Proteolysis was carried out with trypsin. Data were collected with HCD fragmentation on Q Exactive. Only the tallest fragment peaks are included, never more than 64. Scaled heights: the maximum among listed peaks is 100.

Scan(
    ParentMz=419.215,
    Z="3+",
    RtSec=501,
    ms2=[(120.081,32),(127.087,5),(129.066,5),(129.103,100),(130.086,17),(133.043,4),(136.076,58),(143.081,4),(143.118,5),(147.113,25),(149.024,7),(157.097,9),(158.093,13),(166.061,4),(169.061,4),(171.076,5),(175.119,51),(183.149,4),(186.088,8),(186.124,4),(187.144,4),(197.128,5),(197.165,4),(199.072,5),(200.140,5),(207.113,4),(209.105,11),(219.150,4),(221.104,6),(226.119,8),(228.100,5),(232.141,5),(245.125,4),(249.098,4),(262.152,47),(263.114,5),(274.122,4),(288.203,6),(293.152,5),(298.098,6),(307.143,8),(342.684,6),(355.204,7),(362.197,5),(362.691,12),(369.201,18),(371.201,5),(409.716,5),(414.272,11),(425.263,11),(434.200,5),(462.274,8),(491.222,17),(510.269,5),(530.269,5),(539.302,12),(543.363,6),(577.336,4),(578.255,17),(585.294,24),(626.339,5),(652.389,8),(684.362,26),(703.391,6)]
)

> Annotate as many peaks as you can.
175.119 is y1 +R, 262.152 is y2 +S, 434.200 is y4 +GD, 491.222 is y5 +G, 578.255 is y6 +S, 200.140 is b2 +KA, 414.272 is b4 +TI, 577.336 is b5 +Y, 158.093 is y1-NH3, 245.125 is y2-NH3, 136.076 is imm(Y)

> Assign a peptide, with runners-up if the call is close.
{"KATIYTSGGDSR": "99%"}

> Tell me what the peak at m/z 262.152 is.
The peak at m/z 262.152 is assigned to y2, which represents the last 2 residues (SR), charge 1+.

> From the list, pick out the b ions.
b2, b4 and b5.